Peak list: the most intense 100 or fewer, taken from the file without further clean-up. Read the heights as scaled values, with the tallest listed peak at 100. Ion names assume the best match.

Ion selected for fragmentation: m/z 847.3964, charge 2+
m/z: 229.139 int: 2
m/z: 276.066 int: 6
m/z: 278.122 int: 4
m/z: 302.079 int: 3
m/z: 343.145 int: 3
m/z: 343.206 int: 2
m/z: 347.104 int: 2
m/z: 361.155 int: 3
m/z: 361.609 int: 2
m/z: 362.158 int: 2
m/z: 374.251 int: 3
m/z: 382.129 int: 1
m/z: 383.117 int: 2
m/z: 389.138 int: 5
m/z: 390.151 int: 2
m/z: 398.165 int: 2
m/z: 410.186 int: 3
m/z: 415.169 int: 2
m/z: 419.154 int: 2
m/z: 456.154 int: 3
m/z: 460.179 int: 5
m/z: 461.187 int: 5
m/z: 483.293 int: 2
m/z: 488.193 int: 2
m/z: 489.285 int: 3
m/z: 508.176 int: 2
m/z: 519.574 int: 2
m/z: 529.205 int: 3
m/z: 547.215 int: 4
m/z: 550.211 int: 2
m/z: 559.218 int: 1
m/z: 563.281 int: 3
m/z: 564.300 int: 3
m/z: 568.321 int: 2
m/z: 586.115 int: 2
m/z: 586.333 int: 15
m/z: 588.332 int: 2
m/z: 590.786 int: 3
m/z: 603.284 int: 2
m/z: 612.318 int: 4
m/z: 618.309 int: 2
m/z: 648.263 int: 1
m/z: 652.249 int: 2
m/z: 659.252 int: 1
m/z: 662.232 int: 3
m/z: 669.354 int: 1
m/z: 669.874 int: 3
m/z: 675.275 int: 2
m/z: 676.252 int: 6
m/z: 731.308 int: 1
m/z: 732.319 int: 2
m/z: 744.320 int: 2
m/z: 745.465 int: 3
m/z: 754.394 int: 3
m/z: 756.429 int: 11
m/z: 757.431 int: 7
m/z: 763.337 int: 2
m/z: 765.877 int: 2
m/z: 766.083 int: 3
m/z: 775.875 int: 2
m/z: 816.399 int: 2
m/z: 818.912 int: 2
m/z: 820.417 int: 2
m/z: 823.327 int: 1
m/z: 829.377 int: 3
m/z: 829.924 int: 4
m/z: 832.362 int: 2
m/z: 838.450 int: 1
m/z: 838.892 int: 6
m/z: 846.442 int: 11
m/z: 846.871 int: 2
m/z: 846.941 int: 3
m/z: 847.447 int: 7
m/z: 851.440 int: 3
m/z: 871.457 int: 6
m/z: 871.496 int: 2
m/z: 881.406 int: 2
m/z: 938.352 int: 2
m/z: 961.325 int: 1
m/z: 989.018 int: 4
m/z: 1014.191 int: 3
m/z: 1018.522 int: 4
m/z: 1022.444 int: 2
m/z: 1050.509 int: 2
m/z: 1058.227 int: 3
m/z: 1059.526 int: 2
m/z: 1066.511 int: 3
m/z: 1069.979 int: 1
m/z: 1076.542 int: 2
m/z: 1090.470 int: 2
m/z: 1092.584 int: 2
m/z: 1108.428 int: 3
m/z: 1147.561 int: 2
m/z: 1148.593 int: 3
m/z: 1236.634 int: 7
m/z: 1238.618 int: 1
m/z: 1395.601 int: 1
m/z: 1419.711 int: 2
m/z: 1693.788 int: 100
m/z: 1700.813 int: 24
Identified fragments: y3 374.251; y4 489.285; y5 586.333; y7 756.429; y8 871.457; y9 1018.522; y10 1147.561; b2 276.066; b4 460.179; b5 547.215; b6 676.252; b7 823.327; b8 938.352; y5-18 568.321; b5-18 529.205; b10-18 1090.470; a3 361.155; a6 648.263; p-17^2+ 838.892; p 1693.788; y7 isotope 757.431
Rank 1: C[Carbamidomethyl]DIASEFDGIPDAKR (near certain, 99%)
Modifications: carbamidomethylation on C1
Calculated monoisotopic mass: 1692.7777 Da
Precursor error: +0.3 ppm
Explained intensity: 46%
Backbone bonds with an ion: 9 of 14
Source protein: Glycosyltransferase family 1 protein (CCNA_03922, A0A0H3J1H3)
Observed mass: 1692.778 Da
Order not fixed by the main ion series: C1-D2, I3-A4, G9-I10, A13-R15

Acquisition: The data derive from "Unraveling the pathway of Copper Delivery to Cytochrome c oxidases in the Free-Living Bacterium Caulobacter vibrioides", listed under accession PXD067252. Sample source (organism): Caulobacter vibrioides NA1000. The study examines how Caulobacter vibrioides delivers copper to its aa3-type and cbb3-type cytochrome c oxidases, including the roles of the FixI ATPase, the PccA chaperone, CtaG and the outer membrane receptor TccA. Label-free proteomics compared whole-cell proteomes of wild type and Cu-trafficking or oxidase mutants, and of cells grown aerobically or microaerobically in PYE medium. Recorded for this sample: strain: NA1000; material: whole cells. Digestion was done with trypsin. Instrument for these spectra: timsTOF Pro.